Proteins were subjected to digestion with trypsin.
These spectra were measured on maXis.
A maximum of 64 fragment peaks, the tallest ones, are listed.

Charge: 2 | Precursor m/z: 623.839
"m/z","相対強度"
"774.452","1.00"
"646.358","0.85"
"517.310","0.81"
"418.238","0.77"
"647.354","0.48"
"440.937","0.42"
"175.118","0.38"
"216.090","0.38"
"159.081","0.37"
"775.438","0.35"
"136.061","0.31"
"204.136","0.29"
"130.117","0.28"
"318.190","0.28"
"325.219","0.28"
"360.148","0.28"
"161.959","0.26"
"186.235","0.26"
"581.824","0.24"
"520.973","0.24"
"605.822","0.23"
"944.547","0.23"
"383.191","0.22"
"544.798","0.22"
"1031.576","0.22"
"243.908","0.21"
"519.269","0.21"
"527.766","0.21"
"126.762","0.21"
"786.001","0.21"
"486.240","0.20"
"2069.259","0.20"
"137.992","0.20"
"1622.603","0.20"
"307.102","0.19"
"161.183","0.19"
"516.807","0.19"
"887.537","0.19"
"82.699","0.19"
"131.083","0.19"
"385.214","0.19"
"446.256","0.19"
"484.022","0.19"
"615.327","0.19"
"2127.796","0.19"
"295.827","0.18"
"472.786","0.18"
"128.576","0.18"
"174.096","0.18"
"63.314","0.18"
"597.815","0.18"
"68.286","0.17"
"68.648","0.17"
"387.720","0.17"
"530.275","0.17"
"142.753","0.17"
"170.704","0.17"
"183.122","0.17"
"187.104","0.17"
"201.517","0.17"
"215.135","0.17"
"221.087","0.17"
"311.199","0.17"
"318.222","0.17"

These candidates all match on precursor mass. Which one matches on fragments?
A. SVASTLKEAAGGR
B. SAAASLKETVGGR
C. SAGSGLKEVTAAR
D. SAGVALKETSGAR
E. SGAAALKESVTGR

Answer: C

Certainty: 99%
Peak annotations:
* 131.08 = a2
* 175.12 = y1
* 360.15 = b5
* 387.72 = y7²⁺
* 418.24 = y4
* 472.79 = y9²⁺
* 517.31 = y5
* 544.80 = y11²⁺
* 615.33 = precursor-NH3²⁺
* 646.36 = y6
* 774.45 = y7
* 887.54 = y8
* 944.55 = y9
* 1031.58 = y10